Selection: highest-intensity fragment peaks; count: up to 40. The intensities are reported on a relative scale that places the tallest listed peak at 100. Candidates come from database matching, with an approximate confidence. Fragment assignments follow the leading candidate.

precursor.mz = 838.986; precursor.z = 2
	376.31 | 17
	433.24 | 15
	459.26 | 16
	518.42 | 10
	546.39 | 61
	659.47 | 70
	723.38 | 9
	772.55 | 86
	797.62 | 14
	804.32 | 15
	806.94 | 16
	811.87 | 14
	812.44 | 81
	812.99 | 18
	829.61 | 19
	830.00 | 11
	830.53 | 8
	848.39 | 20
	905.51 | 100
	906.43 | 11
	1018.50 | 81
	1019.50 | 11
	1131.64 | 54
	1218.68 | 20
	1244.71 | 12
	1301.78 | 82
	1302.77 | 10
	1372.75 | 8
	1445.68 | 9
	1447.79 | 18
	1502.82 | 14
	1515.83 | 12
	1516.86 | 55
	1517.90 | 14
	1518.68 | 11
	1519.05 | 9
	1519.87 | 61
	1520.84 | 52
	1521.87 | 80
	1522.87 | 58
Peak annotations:
y4: 459.26
y7 +PYE: 848.39
y8 +G: 905.51
y9 +L: 1018.50
y10 +I: 1131.64
y11 +L: 1244.71
y12 +G: 1301.78
b1 +(+304.21)-A: 376.31
b2 +G: 433.24
b3 +L: 546.39
b4 +I: 659.47
b5 +L: 772.55
b6 +G: 829.61
b9 +PYE: 1218.68
b12 +NIG: 1502.82
a3: 518.42
p-H2O^2: 830.00
y8 13C: 906.43
y9 13C: 1019.50
y12 13C: 1302.77
Match: (+304.21)-AGLILGPYENIGR, probability 99%
Mods: a TMTpro tag on the N-terminus
Chemical formula: C70[13C]7H126N18[15N]2O21
Calculated monoisotopic mass: 1675.9582 Da
Matched intensity: 56%
Backbone bonds with an ion: 8 of 12
From protein: Putative reductase (KY5_2208, A0A291Q6T4)
Species: Streptomyces formicae
Precursor neutral mass: 1675.957 Da

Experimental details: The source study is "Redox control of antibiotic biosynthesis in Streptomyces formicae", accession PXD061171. Sample from Streptomyces formicae. Sample conditions: material: whole-cell biomass; medium: SFM agar; time: 5 days growth. The proteins had been digested by trypsin. Fragmentation: CID; instrument: Orbitrap Eclipse. Expect fragment mass errors of up to 0.5 m/z.